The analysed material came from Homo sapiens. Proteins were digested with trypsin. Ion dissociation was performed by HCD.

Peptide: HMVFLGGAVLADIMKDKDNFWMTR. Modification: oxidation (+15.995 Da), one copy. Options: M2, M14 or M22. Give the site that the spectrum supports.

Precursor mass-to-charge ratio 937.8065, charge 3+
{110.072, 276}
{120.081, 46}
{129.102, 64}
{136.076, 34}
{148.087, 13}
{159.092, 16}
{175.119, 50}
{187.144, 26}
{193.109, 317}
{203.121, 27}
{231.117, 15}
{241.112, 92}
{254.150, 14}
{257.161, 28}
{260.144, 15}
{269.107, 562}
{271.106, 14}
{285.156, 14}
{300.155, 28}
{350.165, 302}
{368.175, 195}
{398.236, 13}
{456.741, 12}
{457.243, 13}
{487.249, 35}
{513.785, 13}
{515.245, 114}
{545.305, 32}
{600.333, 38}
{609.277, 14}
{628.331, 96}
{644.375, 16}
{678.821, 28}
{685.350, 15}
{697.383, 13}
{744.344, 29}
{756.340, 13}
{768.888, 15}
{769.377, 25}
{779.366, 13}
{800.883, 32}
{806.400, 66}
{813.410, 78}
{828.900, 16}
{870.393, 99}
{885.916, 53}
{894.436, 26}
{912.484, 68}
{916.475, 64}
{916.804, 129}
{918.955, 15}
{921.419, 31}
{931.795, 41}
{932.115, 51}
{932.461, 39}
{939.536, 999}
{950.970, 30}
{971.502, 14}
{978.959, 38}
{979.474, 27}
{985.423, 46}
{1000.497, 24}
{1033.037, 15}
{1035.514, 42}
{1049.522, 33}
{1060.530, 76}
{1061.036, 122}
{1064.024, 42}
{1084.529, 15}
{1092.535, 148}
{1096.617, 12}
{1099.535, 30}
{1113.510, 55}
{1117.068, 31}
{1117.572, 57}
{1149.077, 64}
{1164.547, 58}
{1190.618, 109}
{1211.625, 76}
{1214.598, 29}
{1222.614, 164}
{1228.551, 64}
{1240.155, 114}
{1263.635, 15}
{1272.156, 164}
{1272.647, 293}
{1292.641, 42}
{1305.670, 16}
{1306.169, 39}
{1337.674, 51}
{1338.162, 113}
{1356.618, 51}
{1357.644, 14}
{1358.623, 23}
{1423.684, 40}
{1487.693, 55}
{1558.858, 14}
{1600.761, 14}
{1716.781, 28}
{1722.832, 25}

Putting the modification on M22 matches y6 at 870.393, y8 at 1113.510 and y9 at 1228.551; putting it on M14 does not. The ion evidence from b2 at 269.107, b3 at 368.175 and y22(2+) at 1272.156 matches a modified M22 and not a modification on M2. Site = M22; peptide = HMVFLGGAVLADIMKDKDNFWM(ox)TR.

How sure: 90%
Ions assigned: 269.107 (b2); 350.165 (b3-H2O); 1272.647 (y22(2+) 13C); 110.072 (immonium H); 368.175 (b3); 1272.156 (y22(2+)); 1222.614 (y21(2+)); 1092.535 (y19(2+)); 1061.036 (y19-CH4SO(2+) 13C); 515.245 (b4); 1190.618 (y21-CH4SO(2+)); 870.393 (y6); 628.331 (b5); 241.112 (a2); 813.410 (b8); 1211.625 (b12); 1060.530 (y19-CH4SO(2+)); 912.484 (b9); 806.400 (y6-CH4SO); 1149.077 (y20(2+)); 1228.551 (y9); 1164.547 (y9-CH4SO); 1487.693 (y11); 1113.510 (y8); 932.115 (precursor-NH3(3+)); 1337.674 (y23(2+)); 175.119 (y1); 120.081 (immonium F); 985.423 (y7); 1035.514 (y17(2+)); 1064.024 (y18(2+)); 1292.641 (y10-CH4SO); 931.795 (precursor-H2O(3+)); 1423.684 (y11-CH4SO); 1306.169 (y23-CH4SO(2+) 13C); 600.333 (a5); 487.249 (a4); 1049.522 (y8-CH4SO); 800.883 (y12(2+)); 921.419 (y7-CH4SO); 744.344 (y11(2+)); 678.821 (y10(2+)); 300.155 (internal-LAD); 203.121 (internal-MV-CO); 1722.832 (y14-CH4SO); 1305.670 (y23-CH4SO(2+)); 159.092 (immonium W); 1263.635 (y22-NH3(2+)); 231.117 (internal-MV); 260.144 (internal-MK); 685.350 (b6); 768.888 (y12-CH4SO(2+)); 285.156 (internal-GGAV); 971.502 (b18(2+)); 609.277 (y4); 1600.761 (y12); 756.340 (y5); 457.243 (b9(2+) 13C); 456.741 (b9(2+))